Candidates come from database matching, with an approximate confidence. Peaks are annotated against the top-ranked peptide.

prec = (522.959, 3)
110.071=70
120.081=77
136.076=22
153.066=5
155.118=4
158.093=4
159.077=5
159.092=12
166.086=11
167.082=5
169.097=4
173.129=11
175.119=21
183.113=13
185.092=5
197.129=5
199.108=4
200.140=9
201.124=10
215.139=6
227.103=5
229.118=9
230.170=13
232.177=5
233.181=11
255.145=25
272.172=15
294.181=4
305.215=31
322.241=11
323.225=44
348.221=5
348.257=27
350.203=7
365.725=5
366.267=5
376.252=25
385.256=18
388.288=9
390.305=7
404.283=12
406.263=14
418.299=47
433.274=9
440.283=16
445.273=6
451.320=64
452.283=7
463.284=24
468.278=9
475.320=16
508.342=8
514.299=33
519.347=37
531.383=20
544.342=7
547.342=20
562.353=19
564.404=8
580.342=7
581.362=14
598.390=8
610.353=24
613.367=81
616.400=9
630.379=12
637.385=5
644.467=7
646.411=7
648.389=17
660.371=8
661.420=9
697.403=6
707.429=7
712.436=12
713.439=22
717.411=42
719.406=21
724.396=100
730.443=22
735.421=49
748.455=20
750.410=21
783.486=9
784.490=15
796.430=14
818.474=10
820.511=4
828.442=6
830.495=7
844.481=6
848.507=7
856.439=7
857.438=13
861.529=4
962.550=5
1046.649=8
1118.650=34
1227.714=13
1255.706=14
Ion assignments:
y1: 175.119
y2: 272.172
y3: 385.256
y4: 514.299
y5: 613.367
y6: 712.436
b1: 376.252
b2: 463.284
b3: 610.353
b4: 724.396
y1-NH3: 158.093
y2-NH3: 255.145
b2-H2O: 445.273
a1: 348.257
imm. F: 120.081
whole tag: 305.215
Best match: (+304.21)-ASFNMVVEIPR (confidence 99%)
PTMs: a TMTpro tag on the N-terminus
Calculated mass: 1565.8560 Da
Share of listed intensity explained: 31%
Backbone bonds with an ion: 10 of 10
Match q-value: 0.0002
Protein's organism: Rattus norvegicus
Neutral mass: 1565.855 Da

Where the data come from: This one is from Rattus norvegicus. Sample conditions: material: hippocampus; time: aged (70 weeks old at start); tmt mix: ethanol gavage and water gavage rats; fraction: 9. Protease for the digest: trypsin. Instrument | Q Exactive HF.